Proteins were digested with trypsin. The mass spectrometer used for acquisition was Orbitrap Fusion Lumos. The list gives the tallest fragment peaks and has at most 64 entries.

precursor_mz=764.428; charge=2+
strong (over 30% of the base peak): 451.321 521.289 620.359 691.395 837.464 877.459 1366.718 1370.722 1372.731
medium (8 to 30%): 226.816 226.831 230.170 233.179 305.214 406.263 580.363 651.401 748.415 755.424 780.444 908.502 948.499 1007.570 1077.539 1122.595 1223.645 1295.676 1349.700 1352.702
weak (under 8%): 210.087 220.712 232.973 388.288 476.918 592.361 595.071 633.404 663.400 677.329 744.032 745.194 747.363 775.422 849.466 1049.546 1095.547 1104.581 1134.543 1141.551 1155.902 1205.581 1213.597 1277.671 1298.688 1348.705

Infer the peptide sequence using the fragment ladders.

Precursor record: m/z 764.428 | charge 2+ | neutral mass 1526.841 Da.

In the y series, reading runs from the C-terminus and begins at water plus a proton (19.018):
y1 451.321: +432.303 = K(+304.21)
y2 580.363: +129.042 = E
y3 651.401: +71.038 = A
y4 780.444: +129.043 = E
y5 837.464: +57.020 = G
y6 908.502: +71.038 = A
y7 1007.570: +99.068 = V
y8 1122.595: +115.025 = D
Remainder from the last y ion to MH+: 405.25 = T with the terminal +304.21

b-ion series, N-terminus onward, starting at 1.007 (a proton):
b1 406.263: +405.256 = T with the terminal +304.21
b2 521.289: +115.026 = D
b3 620.359: +99.070 = V
b4 691.395: +71.036 = A
b5 748.415: +57.020 = G
b6 877.459: +129.044 = E
b7 948.499: +71.040 = A
b8 1077.539: +129.040 = E
Delta mass, final b ion to full peptide (MH+ minus water): 432.30 = K(+304.21)

So the match is [TMTpro]-TDVAGEAEK[TMTpro], and its mass works out to 1526.844 Da.

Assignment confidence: 99%
Annotated peaks: 521.29: b(2), 877.46: b(6), 451.32: y(1), 837.46: y(5), 691.40: b(4), 620.36: b(3), 651.40: y(3), 908.50: y(6), 1077.54: b(8), 1007.57: y(7), 948.50: b(7), 305.21: cleaved tag, 755.42: prec-H2O++, 406.26: b(1), 580.36: y(2), 1122.60: y(8), 748.42: b(5), 780.44: y(4), 849.47: a(6), 592.36: a(3), 663.40: a(4), 1049.55: a(8), 1104.58: y(8)-H2O